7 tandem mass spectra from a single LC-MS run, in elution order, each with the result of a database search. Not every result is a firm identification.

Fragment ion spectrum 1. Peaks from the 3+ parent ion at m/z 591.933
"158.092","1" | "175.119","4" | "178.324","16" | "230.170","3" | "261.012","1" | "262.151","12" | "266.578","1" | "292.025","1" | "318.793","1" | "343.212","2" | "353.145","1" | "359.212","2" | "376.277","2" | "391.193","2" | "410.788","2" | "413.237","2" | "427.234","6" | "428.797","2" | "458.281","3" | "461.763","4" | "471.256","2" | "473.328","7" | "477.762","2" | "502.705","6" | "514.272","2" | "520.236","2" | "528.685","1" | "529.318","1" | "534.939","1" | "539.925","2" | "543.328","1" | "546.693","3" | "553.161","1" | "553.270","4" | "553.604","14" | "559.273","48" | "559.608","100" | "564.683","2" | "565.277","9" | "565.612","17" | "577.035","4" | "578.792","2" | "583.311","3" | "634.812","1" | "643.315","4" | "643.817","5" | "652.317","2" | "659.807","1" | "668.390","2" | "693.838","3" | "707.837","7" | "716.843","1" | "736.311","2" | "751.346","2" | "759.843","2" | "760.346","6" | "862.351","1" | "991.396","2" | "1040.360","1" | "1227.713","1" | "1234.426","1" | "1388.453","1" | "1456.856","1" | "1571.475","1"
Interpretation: [+229.1629]-EVAREGS[+79.9663]SEEESR 0.90; [+229.1629]-EVAREGSS[+79.9663]EEESR 0.05
Too few site-determining ions to place the modification firmly.
Theoretical neutral mass: 1772.7781 Da
Fragment assignments, assuming the first: 175.119 (y1); 262.151 (y2); 391.193 (y3); 520.236 (y4); 736.311 (y6); 359.212 (b1); 458.281 (b2); 529.318 (b3); 343.212 (b4^2); 158.092 (y1-NH3); 862.351 (y8-H3PO4); 991.396 (y9-H3PO4); 668.390 (b4-NH3); 514.272 (b8-H3PO4^2); 578.792 (b9-H3PO4^2); 643.315 (b10-H3PO4^2); 707.837 (b11-H3PO4^2); 751.346 (b12-H3PO4^2); 559.273 (precursor-H3PO4^3); 230.170 (intact tag); 643.817 (b10-H3PO4^2 M+1)

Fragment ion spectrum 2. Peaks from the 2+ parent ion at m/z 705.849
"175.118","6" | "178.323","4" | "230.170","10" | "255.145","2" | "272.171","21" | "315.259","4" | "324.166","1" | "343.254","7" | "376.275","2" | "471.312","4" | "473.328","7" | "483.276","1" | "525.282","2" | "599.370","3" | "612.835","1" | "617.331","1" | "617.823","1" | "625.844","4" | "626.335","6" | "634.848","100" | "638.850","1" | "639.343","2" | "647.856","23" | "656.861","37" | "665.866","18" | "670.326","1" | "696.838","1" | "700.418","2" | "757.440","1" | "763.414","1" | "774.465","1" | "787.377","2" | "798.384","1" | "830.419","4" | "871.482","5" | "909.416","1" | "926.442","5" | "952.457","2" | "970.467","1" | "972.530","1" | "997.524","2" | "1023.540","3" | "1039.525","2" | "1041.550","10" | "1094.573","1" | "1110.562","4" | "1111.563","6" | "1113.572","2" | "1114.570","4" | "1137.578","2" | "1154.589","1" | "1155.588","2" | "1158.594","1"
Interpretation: [+229.1629]-IQQTGNTS[+79.9663]PR 0.99
Theoretical neutral mass: 1409.6867 Da
Fragment assignments: 175.118 (y1); 272.171 (y2); 343.254 (b1); 471.312 (b2); 599.370 (b3); 700.418 (b4); 757.440 (b5); 871.482 (b6); 972.530 (b7); 255.145 (y2-NH3); 970.467 (y9-H3PO4); 1041.550 (b8-H3PO4); 315.259 (a1); 656.861 (precursor-H3PO4^2); 696.838 (precursor-H2O^2); 230.170 (intact tag)

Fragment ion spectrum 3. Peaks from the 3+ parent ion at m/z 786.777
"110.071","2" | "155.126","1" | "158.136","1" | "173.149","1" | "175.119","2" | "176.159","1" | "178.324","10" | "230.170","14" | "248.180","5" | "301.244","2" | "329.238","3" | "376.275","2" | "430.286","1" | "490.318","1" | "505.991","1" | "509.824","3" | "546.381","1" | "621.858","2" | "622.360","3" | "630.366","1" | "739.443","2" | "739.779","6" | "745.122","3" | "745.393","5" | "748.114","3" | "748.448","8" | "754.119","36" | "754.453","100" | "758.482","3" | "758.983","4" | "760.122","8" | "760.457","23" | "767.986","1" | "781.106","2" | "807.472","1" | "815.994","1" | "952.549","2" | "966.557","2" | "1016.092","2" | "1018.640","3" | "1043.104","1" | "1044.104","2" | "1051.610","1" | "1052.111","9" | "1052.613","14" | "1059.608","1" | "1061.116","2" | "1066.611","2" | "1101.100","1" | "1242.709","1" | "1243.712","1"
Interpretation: [+229.1629]-VTAEDK[+229.1629]GT[+79.9663]GNK[+229.1629]NK[+229.1629] 0.99
Theoretical neutral mass: 2357.3127 Da
Fragment assignments: 376.275 (y1); 490.318 (y2); 1018.640 (y5); 509.824 (y5^2); 807.472 (y8^2); 329.238 (b1); 430.286 (b2); 630.366 (b4); 745.393 (b5); 758.482 (y8-H3PO4^2); 815.994 (y9-H3PO4^2); 966.557 (y12-H3PO4^2); 1242.709 (b8-H3PO4); 621.858 (b8-H3PO4^2); 301.244 (a1); 754.119 (precursor-H3PO4^3); 781.106 (precursor-NH3^3); 230.170 (intact tag); 622.360 (b8-H3PO4^2 M+1); 758.983 (y8-H3PO4^2 M+1); 1243.712 (b8-H3PO4 M+1)

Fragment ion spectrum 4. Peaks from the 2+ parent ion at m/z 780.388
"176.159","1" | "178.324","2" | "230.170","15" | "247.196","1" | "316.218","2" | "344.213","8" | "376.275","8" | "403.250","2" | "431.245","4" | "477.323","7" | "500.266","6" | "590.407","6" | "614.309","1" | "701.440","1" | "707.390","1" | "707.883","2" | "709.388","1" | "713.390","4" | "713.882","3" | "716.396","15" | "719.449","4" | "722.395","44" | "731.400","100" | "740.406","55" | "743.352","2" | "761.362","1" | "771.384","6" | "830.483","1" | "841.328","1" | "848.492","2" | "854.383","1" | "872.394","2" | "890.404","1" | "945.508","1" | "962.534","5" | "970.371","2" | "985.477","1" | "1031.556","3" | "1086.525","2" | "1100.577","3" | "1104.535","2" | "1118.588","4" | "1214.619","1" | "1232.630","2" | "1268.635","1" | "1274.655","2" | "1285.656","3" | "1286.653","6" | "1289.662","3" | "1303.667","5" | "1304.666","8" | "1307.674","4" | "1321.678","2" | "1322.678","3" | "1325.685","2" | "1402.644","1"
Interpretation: [+229.1629]-NSS[+79.9663]NEELTK[+229.1629] 0.98
Theoretical neutral mass: 1558.7646 Da
Fragment assignments: 376.275 (y1); 477.323 (y2); 590.407 (y3); 719.449 (y4); 848.492 (y5); 962.534 (y6); 344.213 (b1); 431.245 (b2); 841.328 (b5); 970.371 (b6); 701.440 (y4-H2O); 830.483 (y5-H2O); 945.508 (y6-NH3); 1031.556 (y7-H3PO4); 1118.588 (y8-H3PO4); 500.266 (b3-H3PO4); 614.309 (b4-H3PO4); 743.352 (b5-H3PO4); 872.394 (b6-H3PO4); 985.477 (b7-H3PO4); 1086.525 (b8-H3PO4); 316.218 (a1); 403.250 (a2); 731.400 (precursor-H3PO4^2); 771.384 (precursor-H2O^2); 230.170 (intact tag)

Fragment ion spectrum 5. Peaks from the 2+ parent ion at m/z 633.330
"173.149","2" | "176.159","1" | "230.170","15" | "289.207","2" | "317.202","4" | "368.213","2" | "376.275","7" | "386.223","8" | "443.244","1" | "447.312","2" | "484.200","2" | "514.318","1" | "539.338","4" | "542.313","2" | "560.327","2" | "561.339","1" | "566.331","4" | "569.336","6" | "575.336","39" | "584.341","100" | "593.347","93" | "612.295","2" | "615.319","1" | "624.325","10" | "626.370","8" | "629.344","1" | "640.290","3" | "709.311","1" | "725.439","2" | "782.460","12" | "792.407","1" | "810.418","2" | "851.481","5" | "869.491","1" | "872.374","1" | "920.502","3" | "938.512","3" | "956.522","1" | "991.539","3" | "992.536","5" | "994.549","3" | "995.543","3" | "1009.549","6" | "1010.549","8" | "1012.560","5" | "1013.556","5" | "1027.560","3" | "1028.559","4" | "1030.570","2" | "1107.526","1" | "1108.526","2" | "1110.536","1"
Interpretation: [+229.1629]-SS[+79.9663]GVSYK[+229.1629] 0.80; [+229.1629]-S[+79.9663]SGVSYK[+229.1629] 0.15
Too few site-determining ions to place the modification firmly.
Fragment assignments, assuming the first: 376.275 (y1); 539.338 (y2); 626.370 (y3); 725.439 (y4); 782.460 (y5); 317.202 (b1); 484.200 (b2); 640.290 (b4); 851.481 (y6-H3PO4); 386.223 (b2-H3PO4); 443.244 (b3-H3PO4); 542.313 (b4-H3PO4); 629.344 (b5-H3PO4); 709.311 (b5-H2O); 792.407 (b6-H3PO4); 872.374 (b6-H2O); 289.207 (a1); 612.295 (a4); 584.341 (precursor-H3PO4^2); 624.325 (precursor-H2O^2); 230.170 (intact tag)

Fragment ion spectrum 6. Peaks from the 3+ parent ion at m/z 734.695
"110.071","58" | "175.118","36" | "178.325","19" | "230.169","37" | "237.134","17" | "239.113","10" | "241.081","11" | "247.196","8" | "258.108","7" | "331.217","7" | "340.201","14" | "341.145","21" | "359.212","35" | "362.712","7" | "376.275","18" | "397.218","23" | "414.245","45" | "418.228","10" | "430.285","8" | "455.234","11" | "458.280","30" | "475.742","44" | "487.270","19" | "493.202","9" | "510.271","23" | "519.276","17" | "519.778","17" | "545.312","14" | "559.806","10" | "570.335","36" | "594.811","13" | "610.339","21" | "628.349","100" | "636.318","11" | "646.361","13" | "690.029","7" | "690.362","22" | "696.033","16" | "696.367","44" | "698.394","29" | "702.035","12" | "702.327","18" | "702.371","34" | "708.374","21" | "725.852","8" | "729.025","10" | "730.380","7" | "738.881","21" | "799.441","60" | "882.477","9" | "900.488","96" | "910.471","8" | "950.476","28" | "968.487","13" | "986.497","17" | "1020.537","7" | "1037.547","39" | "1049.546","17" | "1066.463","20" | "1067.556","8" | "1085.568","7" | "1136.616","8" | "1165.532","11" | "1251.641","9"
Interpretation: [+229.1629]-EVST[+79.9663]PQDVHTTQGVPAAR 0.98
Theoretical neutral mass: 2201.0681 Da
Fragment assignments: 175.118 (y1); 414.245 (y4); 570.335 (y6); 698.394 (y7); 799.441 (y8); 900.488 (y9); 1037.547 (y10); 519.276 (y10^2); 1136.616 (y11); 1251.641 (y12); 738.881 (y14^2); 359.212 (b1); 458.280 (b2); 545.312 (b3); 1066.463 (b7); 1165.532 (b8); 702.327 (b10^2); 397.218 (y4-NH3); 882.477 (y9-H2O); 510.271 (y10-H2O^2); 559.806 (y11-H2O^2); 628.349 (b4-H3PO4); 968.487 (b7-H3PO4); 1067.556 (b8-H3PO4); 331.217 (a1); 430.285 (a2); 702.035 (precursor-H3PO4^3); 729.025 (precursor-NH3^3); 237.134 (VH internal); 239.113 (HT internal); 341.145 (PQD internal); 110.071 (Imm-H); 230.169 (intact tag); 519.778 (y10^2 M+1)

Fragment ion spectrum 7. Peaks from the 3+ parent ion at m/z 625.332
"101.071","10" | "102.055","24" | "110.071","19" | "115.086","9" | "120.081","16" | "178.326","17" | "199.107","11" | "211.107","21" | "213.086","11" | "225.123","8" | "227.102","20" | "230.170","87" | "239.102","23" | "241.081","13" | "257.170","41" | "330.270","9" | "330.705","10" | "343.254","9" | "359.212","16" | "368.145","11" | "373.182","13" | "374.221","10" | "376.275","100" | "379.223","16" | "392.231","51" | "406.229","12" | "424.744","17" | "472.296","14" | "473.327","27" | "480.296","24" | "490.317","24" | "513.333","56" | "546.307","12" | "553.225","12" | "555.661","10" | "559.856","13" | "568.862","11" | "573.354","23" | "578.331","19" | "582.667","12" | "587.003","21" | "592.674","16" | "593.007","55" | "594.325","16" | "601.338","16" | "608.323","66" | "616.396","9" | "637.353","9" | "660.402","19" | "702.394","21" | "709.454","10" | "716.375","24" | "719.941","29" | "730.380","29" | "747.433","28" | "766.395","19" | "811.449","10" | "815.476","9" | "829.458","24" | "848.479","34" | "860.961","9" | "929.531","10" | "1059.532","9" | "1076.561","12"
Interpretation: [+229.1629]-TTNTS[+79.9663]LVTSFHK[+229.1629] 0.60; [+229.1629]-TTNT[+79.9663]SLVTSFHK[+229.1629] 0.35
Too few site-determining ions to place the modification firmly.
Fragment assignments, assuming the first: 376.275 (y1); 513.333 (y2); 257.170 (y2^2); 660.402 (y3); 330.705 (y3^2); 747.433 (y4); 374.221 (y4^2); 848.479 (y5); 424.744 (y5^2); 546.307 (b3); 929.531 (y6-H2O); 716.375 (b5-H3PO4); 829.458 (b6-H3PO4); 592.674 (precursor-H3PO4^3); 110.071 (Imm-H); 120.081 (Imm-F); 230.170 (intact tag)

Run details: Organism: Mus musculus. The sample: strain: C57BL/6J; material: quadriceps muscle; extract: TiO2 phosphopeptide enrichment (acetyl-lysine flow-through); sex: female; mixed groups: young, aged, aged + Corylin, pooled reference. Digestion enzyme: trypsin. The instrument in this experiment was Orbitrap Fusion Lumos.